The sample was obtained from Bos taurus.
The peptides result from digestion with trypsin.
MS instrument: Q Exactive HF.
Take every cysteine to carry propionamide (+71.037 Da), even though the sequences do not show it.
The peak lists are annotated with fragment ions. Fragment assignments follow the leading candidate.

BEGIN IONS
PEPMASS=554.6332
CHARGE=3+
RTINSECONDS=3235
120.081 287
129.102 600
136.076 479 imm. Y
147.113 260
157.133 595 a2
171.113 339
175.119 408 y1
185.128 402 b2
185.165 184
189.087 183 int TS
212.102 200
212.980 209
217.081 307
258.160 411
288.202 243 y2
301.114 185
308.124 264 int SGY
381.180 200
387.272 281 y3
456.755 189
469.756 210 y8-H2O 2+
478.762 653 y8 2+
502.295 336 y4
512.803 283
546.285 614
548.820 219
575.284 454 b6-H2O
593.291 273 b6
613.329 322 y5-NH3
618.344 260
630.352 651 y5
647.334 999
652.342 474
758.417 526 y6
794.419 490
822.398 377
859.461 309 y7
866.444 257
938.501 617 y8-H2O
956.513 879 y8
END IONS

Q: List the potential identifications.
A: IATSGYLPTQQDVLR
Certainty: 99%